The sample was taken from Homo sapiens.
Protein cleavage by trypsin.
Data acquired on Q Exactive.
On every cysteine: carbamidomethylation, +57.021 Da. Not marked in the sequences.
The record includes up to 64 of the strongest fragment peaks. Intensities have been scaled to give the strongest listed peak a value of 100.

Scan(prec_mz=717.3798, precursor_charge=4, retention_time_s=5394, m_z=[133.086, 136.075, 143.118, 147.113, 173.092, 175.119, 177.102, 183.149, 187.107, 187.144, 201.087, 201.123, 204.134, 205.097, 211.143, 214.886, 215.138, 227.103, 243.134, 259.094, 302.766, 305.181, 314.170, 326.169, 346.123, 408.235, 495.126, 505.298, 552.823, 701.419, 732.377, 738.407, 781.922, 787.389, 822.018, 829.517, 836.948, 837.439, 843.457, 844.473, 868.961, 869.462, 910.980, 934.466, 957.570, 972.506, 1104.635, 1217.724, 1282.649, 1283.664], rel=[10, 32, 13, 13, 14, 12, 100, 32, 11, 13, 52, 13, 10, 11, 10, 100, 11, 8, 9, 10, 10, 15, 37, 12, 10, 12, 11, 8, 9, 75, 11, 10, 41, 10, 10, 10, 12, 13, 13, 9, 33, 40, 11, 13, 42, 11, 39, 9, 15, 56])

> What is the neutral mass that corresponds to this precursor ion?
Subtract 1.00728 from the m/z and multiply the result by 4: 2865.490 Da.

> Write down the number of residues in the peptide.
Its length is 26 residues.

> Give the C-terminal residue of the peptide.
Lysine, symbol K.

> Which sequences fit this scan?
GFPIKEDFLEQSEQ[+0.9840]LFGAKPVSLTGK [90%]

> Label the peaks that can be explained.
  177.10 a2
  701.42 y7
  957.57 y10
  781.92 y15²⁺
  1104.64 y11
  183.15 int. PI-CO
  305.18 y3
  837.44 y16-NH3²⁺
  147.11 y1
  187.14 int. LT-CO
  201.12 y4-NH3²⁺
  934.47 b8
  836.95 y16-H2O²⁺
  215.14 int. LT
  187.11 y2-NH3
  732.38 y20³⁺
  205.10 b2
  211.14 int. PI
  787.39 b7
  346.12 int. SEQ[+0.9840]
  259.09 int. EQ[+0.9840]
  738.41 y14²⁺
  204.13 y2
  829.52 y8
  1217.72 y12
  552.82 y11²⁺
  243.13 int. LE
  505.30 y5

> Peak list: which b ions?
b2, b7 and b8.

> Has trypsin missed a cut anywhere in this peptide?
The sequence shows 1: after K5.

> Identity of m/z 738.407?
m/z 738.407 is assigned as y14²⁺, that is, the last 14 residues (EQLFGAKPVSLTGK), charge 2+.

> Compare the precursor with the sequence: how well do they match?
Calc. m/z 717.3773, error +3.5 ppm.